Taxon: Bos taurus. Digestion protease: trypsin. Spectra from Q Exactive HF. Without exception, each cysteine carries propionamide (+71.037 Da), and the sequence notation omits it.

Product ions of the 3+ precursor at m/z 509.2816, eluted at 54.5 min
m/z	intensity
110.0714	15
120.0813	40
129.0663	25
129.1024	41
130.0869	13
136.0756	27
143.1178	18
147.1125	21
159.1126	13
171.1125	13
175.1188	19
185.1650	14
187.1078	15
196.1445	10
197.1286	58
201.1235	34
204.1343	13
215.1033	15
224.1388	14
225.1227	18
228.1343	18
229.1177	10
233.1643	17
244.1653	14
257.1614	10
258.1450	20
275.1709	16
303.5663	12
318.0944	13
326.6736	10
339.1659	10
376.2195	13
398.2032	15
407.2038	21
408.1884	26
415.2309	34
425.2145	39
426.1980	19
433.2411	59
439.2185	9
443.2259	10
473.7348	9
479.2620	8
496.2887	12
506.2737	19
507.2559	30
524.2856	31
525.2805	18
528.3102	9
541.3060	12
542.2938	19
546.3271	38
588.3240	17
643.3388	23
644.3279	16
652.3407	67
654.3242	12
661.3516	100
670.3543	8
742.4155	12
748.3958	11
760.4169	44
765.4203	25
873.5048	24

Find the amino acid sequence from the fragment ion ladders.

With a charge of 3+, the precursor at m/z 509.2816 amounts to 1524.823 Da as a neutral molecule.

From the C-terminus, the y series, with water plus one proton (19.018) as its origin:
y1 147.1125: +128.0947 = K
y2 275.1709: +128.0584 = Q
y3 376.2195: +101.0486 = T
y4 433.2411: +57.0216 = G
y5 546.3271: +113.0860 = L/I
y6 661.3516: +115.0245 = D
y7 760.4169: +99.0653 = V
y8 873.5048: +113.0879 = L/I
End of the y ladder to MH+: 652.33 = residues left unassigned

Beginning at a proton (1.007), read the b ions from the N-terminus:
b? 225.1227: +224.1154 = residues left unassigned
b? 339.1659: +114.0432 = maybe N, or G + G
b? 426.1980: +87.0321 = S

Across the two ladders, b 426.1980 to the complement of y 873.5048: 227.13 = perhaps A + R, or L/I + N, or Q + V (order unknown)

Reading, N- to C-terminus: [gap 224.1154][gap 114.0432]S[gap 227.13]LVDLGTQK (unresolved stretches are given as masses). L = Leu or Ile.

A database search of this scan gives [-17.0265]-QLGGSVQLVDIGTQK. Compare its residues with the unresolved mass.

- [-17.0265]-QL: calculated 224.116, observed 224.1154
- GG: calculated 114.043, observed 114.0432
- VQ: calculated 227.127, observed 227.13
The peptide's calculated mass is 1524.815 Da.

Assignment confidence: 90%
Fragment matches: y1-H2O = 129.1024 | y1-NH3 = 130.0869 | internal LG-CO = 143.1178 | y1 = 147.1125 | internal SV-CO = 159.1126 | internal LG = 171.1125 | internal SV = 187.1078 | a2 = 197.1286 | internal DI-CO = 201.1235 | internal VD = 215.1033 | b2 = 225.1227 | internal VQ = 228.1343 | internal DI = 229.1177 | y2-H2O = 257.1614 | y2-NH3 = 258.1450 | y2 = 275.1709 | b4 = 339.1659 | y3 = 376.2195 | a5 = 398.2032 | b5-H2O = 408.1884 | y4-H2O = 415.2309 | b5 = 426.1980 | y4 = 433.2411 | b6-H2O = 507.2559 | y5-H2O = 528.3102 | y5 = 546.3271 | y6-H2O = 643.3388 | y6-NH3 = 644.3279 | y6 = 661.3516 | y7-H2O = 742.4155 | b8-H2O = 748.3958 | y7 = 760.4169 | y8 = 873.5048